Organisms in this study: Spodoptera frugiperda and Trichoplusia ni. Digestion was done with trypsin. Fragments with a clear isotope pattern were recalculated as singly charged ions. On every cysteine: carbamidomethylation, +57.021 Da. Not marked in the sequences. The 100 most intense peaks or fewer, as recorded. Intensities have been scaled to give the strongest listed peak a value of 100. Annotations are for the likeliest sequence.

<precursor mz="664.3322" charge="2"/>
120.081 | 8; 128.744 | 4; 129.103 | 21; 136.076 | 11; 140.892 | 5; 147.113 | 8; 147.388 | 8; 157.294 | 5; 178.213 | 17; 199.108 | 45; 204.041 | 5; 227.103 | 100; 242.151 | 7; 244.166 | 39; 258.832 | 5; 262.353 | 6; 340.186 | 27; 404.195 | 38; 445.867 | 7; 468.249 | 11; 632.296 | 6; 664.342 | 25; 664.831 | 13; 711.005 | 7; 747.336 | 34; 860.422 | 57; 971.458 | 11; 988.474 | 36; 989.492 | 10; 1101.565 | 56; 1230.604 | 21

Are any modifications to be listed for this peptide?
No modification to report.

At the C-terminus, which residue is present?
K, that is, lysine.

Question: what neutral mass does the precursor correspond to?
1326.650 Da, where the mass equals 2 times (m/z − 1.00728).

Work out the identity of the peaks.
147.113 [y1] | 244.166 [y2] | 404.195 [y3] | 632.296 [y5] | 747.336 [y6] | 860.422 [y7] | 988.474 [y8] | 1101.565 [y9] | 1230.604 [y10] | 227.103 [b2] | 340.186 [b3] | 468.249 [b4] | 129.103 [y1-H2O] | 971.458 [y8-NH3] | 199.108 [a2] | 242.151 [internal IQ]

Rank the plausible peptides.
PEIQIDEVCPK (99%)

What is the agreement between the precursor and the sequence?
Calc. m/z 664.3318, error +0.7 ppm.

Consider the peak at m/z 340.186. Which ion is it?
It is b3 at m/z 340.186: the first 3 residues (PEI), charge 1+.